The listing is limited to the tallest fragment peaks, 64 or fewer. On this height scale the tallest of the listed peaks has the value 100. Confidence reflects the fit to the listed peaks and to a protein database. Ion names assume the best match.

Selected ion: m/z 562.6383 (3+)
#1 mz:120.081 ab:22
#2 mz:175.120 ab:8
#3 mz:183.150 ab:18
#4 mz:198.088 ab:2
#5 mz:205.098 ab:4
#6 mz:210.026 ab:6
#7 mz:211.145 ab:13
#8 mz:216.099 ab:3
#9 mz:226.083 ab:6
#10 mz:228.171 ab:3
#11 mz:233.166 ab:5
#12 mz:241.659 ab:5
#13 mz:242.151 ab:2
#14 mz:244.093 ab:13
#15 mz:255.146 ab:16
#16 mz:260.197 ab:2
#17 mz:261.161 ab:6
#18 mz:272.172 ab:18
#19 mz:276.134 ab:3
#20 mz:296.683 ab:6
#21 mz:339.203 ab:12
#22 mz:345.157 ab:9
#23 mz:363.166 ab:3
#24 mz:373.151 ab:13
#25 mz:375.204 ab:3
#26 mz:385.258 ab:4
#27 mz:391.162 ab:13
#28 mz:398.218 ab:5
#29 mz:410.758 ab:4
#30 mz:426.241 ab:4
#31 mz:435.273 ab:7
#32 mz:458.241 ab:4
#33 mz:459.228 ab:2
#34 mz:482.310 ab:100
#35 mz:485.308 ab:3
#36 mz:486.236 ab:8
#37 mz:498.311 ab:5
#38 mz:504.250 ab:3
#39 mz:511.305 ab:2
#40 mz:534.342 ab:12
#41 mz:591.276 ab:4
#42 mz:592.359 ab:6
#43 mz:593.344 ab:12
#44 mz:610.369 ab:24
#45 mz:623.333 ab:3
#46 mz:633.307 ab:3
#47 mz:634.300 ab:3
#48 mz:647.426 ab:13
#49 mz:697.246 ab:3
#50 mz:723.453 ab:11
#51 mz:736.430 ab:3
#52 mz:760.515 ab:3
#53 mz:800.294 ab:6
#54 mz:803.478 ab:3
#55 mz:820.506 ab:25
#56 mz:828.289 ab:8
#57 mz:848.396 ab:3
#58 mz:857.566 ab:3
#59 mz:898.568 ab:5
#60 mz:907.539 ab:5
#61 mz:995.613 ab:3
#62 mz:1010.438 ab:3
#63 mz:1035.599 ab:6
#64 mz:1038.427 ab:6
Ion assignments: 120.08: imm(F); 175.12: y_1; 183.15: internal PL-CO; 205.10: internal FG; 211.15: internal PL; 216.10: a_2; 226.08: b_2-H2O; 233.17: internal FL-CO; 241.66: y_4(2+); 242.15: internal LQ; 244.09: b_2; 255.15: y_2-NH3; 261.16: internal FL; 272.17: y_2; 276.13: internal FGA; 339.20: internal PLQ; 363.17: a_3; 373.15: b_3-H2O; 375.20: internal NFL; 385.26: y_3; 391.16: b_3; 410.76: y_7(2+); 482.31: y_4; 486.24: b_4-H2O; 504.25: b_4; 593.34: y_5-NH3; 610.37: y_5; 633.31: b_5-H2O; 723.45: y_6; 803.48: y_7-NH3; 820.51: y_7; 848.40: b_8-H2O; 907.54: y_8; 1035.60: y_10
First choice: ENFLFGASPLQPLPR - 99%
Monoisotopic mass: 1684.8937 Da; Precursor error: -0.4 ppm; Backbone bonds with an ion: 12 of 14; Protein: Tryptophan synthase beta chain-like PALP domain-containing protein (FUG_LOCUS89292, A0A4U9ET76); Species: Gibberella zeae; Observed mass: 1684.893 Da; Order not shown by the fragments: E1-N2, G6-A7

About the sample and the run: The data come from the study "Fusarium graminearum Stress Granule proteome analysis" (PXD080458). Sample species: Fusarium graminearum. Sample conditions: extract: stress granule-enriched fraction. Protease: trypsin. MS used: Q Exactive.